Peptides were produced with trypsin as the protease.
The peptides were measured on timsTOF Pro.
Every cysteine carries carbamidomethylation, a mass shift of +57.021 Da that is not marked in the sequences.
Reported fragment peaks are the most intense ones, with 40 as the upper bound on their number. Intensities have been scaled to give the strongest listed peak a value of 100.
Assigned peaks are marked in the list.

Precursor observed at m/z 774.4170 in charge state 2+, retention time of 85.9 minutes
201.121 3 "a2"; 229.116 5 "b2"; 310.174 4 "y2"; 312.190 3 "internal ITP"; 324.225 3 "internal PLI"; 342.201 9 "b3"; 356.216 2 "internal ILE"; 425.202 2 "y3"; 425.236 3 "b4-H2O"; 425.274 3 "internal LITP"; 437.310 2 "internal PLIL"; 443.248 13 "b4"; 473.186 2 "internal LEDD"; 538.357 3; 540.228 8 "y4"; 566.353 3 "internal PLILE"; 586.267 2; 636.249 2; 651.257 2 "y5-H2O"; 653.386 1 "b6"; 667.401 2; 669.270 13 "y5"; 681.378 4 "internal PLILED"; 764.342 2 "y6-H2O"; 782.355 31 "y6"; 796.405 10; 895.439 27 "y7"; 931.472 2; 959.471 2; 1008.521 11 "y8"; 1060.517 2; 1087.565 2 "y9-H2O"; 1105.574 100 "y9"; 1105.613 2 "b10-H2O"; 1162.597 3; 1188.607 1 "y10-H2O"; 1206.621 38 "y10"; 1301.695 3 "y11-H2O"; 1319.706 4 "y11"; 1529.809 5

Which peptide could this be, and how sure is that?
DLITPLILEDDYK, 99%